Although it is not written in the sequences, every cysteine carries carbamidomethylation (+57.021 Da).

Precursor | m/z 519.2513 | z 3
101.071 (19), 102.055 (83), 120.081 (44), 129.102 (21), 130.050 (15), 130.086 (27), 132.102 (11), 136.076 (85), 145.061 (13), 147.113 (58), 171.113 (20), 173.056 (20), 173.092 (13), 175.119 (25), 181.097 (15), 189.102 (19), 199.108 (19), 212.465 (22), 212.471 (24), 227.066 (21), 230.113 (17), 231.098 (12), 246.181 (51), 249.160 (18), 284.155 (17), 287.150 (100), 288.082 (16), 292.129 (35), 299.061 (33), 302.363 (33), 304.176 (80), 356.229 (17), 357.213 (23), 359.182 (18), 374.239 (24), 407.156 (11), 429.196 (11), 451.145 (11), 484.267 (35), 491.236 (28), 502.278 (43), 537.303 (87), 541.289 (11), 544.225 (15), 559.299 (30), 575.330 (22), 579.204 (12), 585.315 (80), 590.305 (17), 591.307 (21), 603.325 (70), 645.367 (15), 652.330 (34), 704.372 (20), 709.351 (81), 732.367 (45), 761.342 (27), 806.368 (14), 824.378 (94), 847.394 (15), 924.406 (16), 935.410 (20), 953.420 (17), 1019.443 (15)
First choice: FRPTTEDGDYQVK (almost certain, 99%)
Theoretical neutral mass: 1554.7314 Da; Share of listed intensity explained: 77%; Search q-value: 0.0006; Source protein: Translation initiation factor IF-3 (infC, Q5X1H4); Protein positions: 97-109; Taxon: Legionella pneumophila; Neutral mass: 1554.732 Da
Assigned peaks:
b2-NH3 287.15
y7 824.38
y4 537.30
immonium Y 136.08
immonium E 102.06
y6 709.35
b5-H2O 585.32
b2 304.18
b5 603.33
y1 147.11
y2 246.18
b6 732.37
immonium F 120.08
b4 502.28
b4-H2O 484.27
internal-YQ 292.13
y5 652.33
y1-NH3 130.09
y3 374.24
y3-NH3 357.21
a5 575.33
y1-H2O 129.10
y8-H2O 935.41
a6 704.37
internal-PT-CO 171.11
internal-DG 173.06
internal-PT 199.11
immonium Q 101.07
y3-H2O 356.23
y8 953.42
internal-DGD 288.08
b9 1019.44
internal-PTTED 544.23
b7 847.39
internal-PT-H2O 181.10
y7-H2O 806.37
internal-DG-CO 145.06
internal-TE 231.10
internal-DYQ 407.16
internal-DGDY 451.15
internal-PTTE 429.20

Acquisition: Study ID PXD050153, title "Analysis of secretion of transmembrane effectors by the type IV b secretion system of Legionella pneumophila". Sample species: Legionella pneumophila. Proteolysis was carried out with trypsin. Note that the data were acquired on Q Exactive with HCD fragmentation.